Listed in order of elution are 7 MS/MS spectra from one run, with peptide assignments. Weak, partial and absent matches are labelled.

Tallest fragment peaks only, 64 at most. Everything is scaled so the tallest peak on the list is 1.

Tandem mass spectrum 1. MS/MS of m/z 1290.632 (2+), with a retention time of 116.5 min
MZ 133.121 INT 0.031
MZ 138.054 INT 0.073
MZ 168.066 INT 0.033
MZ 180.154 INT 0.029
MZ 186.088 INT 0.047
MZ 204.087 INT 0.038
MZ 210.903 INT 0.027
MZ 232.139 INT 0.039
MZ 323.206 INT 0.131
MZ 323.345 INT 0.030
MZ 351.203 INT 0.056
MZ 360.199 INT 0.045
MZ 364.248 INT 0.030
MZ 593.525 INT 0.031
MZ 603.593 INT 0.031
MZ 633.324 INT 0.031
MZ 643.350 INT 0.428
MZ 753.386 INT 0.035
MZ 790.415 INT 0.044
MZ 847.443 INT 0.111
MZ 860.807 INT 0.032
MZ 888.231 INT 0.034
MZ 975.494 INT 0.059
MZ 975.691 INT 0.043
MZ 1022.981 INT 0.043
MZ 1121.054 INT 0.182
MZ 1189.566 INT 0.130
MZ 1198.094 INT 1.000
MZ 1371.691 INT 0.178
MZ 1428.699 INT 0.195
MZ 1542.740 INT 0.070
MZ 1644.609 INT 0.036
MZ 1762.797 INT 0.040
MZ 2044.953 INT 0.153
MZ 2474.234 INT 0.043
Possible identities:
  GQPGPVGPQGYNGP[Oxidation]P[Oxidation]GLQGFP[Oxidation]GLQGR 40%
  other 60%
Labelled peaks: b2 186.088, y2 232.139, int. PGPV 351.203, y3 360.199, y6 643.350, y7 790.415, y8 847.443, y9 975.494, y20(2+) 1022.981, y22(2+) 1121.054, y24-NH3(2+) 1189.566, y24(2+) 1198.094, y13 1371.691, y14 1428.699, y15 1542.740, y20 2044.953

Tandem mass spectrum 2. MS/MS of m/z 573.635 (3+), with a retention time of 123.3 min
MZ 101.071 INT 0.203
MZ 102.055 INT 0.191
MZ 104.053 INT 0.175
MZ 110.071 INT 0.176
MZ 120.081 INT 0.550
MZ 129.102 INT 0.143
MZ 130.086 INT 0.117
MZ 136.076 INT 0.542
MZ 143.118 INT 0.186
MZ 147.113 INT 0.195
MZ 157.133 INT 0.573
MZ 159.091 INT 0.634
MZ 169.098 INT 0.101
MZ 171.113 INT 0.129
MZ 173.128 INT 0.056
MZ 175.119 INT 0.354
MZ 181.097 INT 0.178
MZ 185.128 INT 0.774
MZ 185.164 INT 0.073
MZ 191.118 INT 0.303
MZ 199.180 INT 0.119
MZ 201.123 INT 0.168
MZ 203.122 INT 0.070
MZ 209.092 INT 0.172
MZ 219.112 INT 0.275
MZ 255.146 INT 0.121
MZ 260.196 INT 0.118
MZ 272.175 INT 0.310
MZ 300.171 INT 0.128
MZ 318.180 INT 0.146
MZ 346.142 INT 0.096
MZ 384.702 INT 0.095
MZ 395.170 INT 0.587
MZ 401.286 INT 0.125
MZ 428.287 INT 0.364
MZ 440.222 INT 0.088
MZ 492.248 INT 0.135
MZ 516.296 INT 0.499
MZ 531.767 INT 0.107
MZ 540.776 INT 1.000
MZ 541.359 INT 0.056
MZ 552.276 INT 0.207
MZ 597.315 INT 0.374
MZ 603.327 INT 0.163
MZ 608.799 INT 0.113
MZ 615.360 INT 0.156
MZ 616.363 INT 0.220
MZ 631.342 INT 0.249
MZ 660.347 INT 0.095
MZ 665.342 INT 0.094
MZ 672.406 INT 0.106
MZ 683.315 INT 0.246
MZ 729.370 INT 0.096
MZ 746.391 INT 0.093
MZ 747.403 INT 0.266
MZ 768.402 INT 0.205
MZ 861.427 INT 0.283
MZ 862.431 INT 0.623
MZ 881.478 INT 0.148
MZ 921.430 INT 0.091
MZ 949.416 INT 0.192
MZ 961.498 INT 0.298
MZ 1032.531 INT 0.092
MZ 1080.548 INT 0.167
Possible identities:
  EPWLLPSQHN[Deamidated]DIIR 95%
Molecular formula: C78H119N21O23 | Bonds covered: 7 of 13 | Organism: Homo sapiens
Labelled peaks: immonium Q 101.071, a1 102.055, immonium H 110.071, immonium W 159.091, y1 175.119, b2-H2O 209.092, y6(2+) 384.702, b3-H2O 395.170, y3 401.286, y7-NH3(2+) 440.222, y8(2+) 492.248, y9-H2O(2+) 531.767, y9(2+) 540.776, y10(2+) 597.315, y5 631.342, y6 768.402, y9 1080.548

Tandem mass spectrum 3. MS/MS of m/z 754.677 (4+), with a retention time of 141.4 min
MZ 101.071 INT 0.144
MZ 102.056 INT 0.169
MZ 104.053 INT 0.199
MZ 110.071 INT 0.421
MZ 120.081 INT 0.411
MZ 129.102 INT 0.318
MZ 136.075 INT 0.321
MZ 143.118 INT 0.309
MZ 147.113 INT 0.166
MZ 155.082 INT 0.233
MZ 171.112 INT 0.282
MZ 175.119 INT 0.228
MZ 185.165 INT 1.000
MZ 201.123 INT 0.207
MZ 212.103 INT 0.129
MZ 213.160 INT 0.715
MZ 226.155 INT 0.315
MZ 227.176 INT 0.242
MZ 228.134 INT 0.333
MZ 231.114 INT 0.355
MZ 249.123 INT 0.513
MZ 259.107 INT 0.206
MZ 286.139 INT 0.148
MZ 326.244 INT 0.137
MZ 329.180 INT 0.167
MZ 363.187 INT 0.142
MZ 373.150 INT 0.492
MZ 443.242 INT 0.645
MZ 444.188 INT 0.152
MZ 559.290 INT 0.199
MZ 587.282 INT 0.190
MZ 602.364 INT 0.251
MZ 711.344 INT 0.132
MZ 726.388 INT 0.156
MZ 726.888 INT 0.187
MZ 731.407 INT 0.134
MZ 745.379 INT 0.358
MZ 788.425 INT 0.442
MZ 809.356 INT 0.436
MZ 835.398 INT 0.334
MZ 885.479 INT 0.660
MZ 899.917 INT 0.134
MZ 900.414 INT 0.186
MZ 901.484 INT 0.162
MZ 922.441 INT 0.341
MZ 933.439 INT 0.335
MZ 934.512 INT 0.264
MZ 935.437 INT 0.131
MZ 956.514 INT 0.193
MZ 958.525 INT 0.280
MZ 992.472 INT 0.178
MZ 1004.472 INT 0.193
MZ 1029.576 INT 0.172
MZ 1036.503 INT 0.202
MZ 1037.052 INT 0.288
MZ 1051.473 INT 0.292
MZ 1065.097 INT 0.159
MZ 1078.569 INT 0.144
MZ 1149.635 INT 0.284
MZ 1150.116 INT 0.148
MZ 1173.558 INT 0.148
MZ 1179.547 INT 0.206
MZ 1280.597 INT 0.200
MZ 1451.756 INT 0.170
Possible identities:
  LVVAGLYPKPTLTAHPGPIMAPGESLNLR isolated at M+3 90%
Molecular formula: C138H226N36O37S | Bonds covered: 8 of 28 | Organism: Homo sapiens
Labelled peaks: immonium E 102.056, immonium M 104.053, immonium H 110.071, immonium Y 136.075, y1 175.119, a2 185.165, b2 213.160, int. VAG 228.134, y8(2+) 443.242, y5 602.364, y14(2+) 726.388, y14(2+) isotope 726.888, y6 731.407, y7 788.425, y8 885.479, y9 956.514, y14 1451.756

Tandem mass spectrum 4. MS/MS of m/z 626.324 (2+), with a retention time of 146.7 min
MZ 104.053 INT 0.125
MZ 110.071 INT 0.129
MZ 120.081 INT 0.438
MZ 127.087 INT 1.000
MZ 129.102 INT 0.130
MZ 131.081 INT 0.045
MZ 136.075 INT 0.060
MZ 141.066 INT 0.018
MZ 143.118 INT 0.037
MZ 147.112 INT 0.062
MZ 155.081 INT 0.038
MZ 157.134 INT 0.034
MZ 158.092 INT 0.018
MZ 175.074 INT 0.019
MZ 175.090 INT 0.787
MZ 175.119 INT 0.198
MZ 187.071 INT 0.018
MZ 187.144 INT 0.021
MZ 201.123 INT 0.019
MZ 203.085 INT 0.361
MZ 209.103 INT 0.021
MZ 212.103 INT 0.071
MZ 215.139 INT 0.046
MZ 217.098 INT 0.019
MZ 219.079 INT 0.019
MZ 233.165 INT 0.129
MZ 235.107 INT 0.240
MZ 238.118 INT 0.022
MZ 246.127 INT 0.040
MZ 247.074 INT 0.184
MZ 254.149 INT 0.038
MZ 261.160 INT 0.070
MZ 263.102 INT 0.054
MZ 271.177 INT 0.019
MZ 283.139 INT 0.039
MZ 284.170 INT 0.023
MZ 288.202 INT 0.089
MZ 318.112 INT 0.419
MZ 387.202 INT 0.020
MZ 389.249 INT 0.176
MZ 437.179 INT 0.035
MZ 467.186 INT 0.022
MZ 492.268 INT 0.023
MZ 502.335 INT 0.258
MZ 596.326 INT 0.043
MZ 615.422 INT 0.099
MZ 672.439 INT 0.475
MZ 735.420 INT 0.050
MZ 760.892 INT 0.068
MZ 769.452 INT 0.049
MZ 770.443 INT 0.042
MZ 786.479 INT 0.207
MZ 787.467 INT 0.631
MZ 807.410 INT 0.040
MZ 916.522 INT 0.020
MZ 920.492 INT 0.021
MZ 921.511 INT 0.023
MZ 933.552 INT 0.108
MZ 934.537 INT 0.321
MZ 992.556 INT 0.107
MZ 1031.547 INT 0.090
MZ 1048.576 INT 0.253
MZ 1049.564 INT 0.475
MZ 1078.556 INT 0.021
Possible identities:
  AMDFN[Deamidated]GILTIR 99%
Molecular formula: C55H90N14O17S | Bonds covered: 9 of 10 | Organism: Homo sapiens
Labelled peaks: immonium M 104.053, immonium F 120.081, y1-NH3 158.092, a2 175.090, y1 175.119, int. LT-CO 187.144, b2 203.085, int. LT 215.139, int. MD-CO 219.079, int. DF-CO 235.107, int. MD 247.074, int. DF 263.102, y2-NH3 271.177, y2 288.202, b3 318.112, y3 389.249, y4 502.335, y5 615.422, y6 672.439, y7-H2O 769.452, y7-NH3 770.443, y7 787.467, y8-H2O 916.522, y8 934.537, y9-H2O 1031.547, y9 1049.564

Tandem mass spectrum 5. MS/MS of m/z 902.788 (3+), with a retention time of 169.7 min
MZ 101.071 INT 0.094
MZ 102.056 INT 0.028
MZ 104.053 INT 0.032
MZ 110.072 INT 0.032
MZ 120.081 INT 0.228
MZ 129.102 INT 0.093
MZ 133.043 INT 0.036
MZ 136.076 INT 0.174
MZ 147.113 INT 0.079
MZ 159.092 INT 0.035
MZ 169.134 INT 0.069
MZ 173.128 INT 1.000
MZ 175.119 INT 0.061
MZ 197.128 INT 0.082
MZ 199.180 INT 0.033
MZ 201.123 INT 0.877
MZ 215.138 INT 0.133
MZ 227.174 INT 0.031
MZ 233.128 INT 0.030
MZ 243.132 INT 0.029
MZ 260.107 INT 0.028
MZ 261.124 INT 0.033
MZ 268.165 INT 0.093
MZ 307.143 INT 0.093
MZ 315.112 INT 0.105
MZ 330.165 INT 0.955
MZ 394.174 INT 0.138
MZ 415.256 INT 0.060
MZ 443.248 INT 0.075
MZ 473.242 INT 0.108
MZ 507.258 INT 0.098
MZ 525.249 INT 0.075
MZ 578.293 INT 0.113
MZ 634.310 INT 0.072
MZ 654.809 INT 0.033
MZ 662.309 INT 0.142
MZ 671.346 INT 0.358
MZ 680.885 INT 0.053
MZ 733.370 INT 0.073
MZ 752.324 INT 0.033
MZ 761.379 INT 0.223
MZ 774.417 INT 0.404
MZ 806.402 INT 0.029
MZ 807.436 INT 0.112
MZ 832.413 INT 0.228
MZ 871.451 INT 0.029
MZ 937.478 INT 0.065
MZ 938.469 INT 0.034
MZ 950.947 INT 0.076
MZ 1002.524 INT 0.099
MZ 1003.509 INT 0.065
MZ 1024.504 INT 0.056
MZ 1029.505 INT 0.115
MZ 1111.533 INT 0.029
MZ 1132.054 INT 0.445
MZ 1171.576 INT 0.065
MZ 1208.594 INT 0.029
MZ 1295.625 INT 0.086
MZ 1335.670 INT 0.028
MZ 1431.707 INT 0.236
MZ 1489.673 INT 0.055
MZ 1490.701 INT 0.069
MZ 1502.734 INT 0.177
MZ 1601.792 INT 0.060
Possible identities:
  TVEIPGC[Carbamidomethyl]PLHVAPYFSYPVALSC[Carbamidomethyl]K isolated at M+1 99%
Molecular formula: C125H189N29O34S2 | Bonds covered: 15 of 23 | Organism: Homo sapiens
Labelled peaks: immonium E 102.056, immonium H 110.072, immonium F 120.081, y1-H2O 129.102, immonium C(cam) 133.043, immonium Y 136.076, y1 147.113, int. PV-CO 169.134, a2 173.128, int. PV 197.128, b2 201.123, int. EI-CO 215.138, int. PY-CO 233.128, int. EI 243.132, int. PY 261.124, int. IPG 268.165, y2 307.143, int. PGC[Carbamidomethyl] 315.112, b3 330.165, y3 394.174, a4 415.256, b4 443.248, y4 507.258, int. PGC[Carbamidomethyl]PL 525.249, y5 578.293, int. PGC[Carbamidomethyl]PLH 662.309, y7 774.417, b15-H2O(2+) 832.413, y8 937.478, y9 1024.504, y20(2+) 1132.054, y10 1171.576, y12 1431.707, y13 1502.734, y14 1601.792

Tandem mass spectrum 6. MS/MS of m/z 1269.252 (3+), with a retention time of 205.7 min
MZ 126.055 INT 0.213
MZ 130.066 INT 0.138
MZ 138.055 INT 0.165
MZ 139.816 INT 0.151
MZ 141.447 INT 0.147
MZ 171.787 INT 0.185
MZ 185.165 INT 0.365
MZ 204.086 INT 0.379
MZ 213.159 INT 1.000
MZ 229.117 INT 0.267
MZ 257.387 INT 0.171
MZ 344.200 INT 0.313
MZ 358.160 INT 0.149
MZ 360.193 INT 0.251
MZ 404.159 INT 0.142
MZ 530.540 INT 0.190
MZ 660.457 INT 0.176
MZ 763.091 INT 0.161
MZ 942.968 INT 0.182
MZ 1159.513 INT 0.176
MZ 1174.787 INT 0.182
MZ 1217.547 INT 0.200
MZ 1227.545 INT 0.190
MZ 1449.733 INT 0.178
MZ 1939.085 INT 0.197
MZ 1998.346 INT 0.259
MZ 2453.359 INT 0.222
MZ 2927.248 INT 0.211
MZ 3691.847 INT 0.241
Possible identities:
  VEEVEDVSPGPWGLVKEEEGYGESDVTFSVN[Deamidated]QHR isolated at M+1 40%
  VEEVEDVSPGPWGLVKEEEGYGESDVTFSVNQ[Deamidated]HR isolated at M+1 10%
  VEEVEDVSPGPWGLVKEEEGYGESDVTFSVNQHR isolated at M+2 10%
  other 40%
Labelled peaks for the first candidate: b2 229.117, b3 358.160

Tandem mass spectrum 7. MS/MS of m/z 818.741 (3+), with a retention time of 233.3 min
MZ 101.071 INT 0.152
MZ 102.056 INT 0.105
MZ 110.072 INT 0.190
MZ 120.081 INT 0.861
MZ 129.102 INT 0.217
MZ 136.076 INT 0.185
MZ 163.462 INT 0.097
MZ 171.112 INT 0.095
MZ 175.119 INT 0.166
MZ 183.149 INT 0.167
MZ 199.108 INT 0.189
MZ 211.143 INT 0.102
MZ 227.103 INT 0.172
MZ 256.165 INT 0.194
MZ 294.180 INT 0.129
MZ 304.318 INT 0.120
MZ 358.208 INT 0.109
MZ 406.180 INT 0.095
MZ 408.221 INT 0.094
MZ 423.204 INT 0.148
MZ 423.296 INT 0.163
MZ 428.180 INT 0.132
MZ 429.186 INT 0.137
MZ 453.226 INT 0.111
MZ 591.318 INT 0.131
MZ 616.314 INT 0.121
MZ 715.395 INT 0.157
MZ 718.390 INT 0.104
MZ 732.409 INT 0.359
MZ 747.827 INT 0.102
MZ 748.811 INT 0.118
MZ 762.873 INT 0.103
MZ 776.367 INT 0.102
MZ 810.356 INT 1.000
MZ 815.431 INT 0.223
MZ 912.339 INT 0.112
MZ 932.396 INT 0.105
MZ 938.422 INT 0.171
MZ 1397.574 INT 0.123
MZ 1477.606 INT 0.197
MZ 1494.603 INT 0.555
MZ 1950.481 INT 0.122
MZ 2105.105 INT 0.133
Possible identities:
  QFFPIVIIPTNDEQPEMFMR isolated at M+2 90%
Molecular formula: C113H170N26O31S2 | Bonds covered: 8 of 19 | Organism: Homo sapiens
Labelled peaks: a1 101.071, immonium E 102.056, immonium F 120.081, int. PT-CO 171.112, y1 175.119, int. PI-CO 183.149, int. PT 199.108, int. PI 211.143, int. PE 227.103, b3-NH3 406.180, b3 423.204, int. PIVI 423.296, int. PTND 428.180, y3 453.226, b5-NH3 616.314, b6-NH3 715.395, b6 732.409, y12(2+) 747.827, y6 810.356, y7 938.422, y11 1397.574, y12-NH3 1477.606

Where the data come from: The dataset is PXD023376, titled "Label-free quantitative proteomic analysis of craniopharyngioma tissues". Source organism: Homo sapiens. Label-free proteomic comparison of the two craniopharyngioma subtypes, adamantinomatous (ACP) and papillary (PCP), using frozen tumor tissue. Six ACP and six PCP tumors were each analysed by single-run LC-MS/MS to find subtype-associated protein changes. Sample conditions: material: tumor tissue; clinical group: adamantinomatous craniopharyngioma. Digestion: trypsin. Instrument = Q Exactive Plus; fragmentation = HCD.